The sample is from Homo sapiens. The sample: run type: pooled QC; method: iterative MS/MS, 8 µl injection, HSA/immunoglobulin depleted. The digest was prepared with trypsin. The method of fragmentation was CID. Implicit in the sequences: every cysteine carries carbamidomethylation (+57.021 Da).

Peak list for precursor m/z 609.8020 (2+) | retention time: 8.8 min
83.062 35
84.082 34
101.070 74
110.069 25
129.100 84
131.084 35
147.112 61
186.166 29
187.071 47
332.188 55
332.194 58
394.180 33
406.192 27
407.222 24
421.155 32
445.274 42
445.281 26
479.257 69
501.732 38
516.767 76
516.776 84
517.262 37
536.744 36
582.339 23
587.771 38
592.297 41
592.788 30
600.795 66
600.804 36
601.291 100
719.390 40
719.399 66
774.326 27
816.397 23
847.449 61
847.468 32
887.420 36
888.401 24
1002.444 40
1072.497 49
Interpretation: GEGQQHHLGGAK 99%
Modified residues: none
Formula: C50H79N19O17
Mass error: -0.6 ppm
Matched intensity: 56%
Cleavages seen: 7 of 11
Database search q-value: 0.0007
Protein match: Fibrinogen gamma chain (FGG, P02679)
Organism: Homo sapiens
Neutral mass: 1217.589 Da
Order not fixed by the main ion series: G1-E2, G3-Q4, G9-A11
Peaks accounted for:
| m/z | ion |
|---|---|
| 84.082 | imm(K-NH3) |
| 101.070 | imm(Q) |
| 110.069 | imm(H) |
| 129.100 | y1-H2O |
| 147.112 | y1 |
| 187.071 | b2 |
| 332.194 | y4 |
| 394.180 | int. QQH |
| 445.274 | y5 |
| 516.767 | y10 2+ |
| 536.744 | b11 2+ |
| 582.339 | y6 |
| 600.795 | p-H2O 2+ |
| 601.291 | p-NH3 2+ |
| 719.399 | y7 |
| 774.326 | b7 |
| 847.449 | y8 |
| 887.420 | b8 |
| 1072.497 | b11 |